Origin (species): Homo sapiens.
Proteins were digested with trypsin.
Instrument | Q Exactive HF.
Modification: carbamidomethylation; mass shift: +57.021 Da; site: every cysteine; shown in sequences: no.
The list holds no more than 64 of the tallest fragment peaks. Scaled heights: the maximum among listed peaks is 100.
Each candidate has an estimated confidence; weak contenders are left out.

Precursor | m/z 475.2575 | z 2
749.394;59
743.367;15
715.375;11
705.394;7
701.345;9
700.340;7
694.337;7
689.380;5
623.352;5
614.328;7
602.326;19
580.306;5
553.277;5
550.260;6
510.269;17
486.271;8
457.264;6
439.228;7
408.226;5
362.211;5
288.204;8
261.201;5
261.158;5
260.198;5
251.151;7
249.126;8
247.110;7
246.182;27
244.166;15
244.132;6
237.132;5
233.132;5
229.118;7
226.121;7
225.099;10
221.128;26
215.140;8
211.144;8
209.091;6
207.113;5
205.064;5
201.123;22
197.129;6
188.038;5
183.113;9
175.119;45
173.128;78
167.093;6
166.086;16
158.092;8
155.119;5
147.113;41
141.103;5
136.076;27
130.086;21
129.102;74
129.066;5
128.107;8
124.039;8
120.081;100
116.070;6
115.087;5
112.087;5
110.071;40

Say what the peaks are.
112.087 [immonium R-NH3], 120.081 [immonium F], 158.092 [y1-NH3], 173.128 [a2], 175.119 [y1], 183.113 [b2-H2O], 201.123 [b2], 288.204 [y2], 602.326 [y5], 749.394 [y6]

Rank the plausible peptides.
1. TVFGQELR (95%)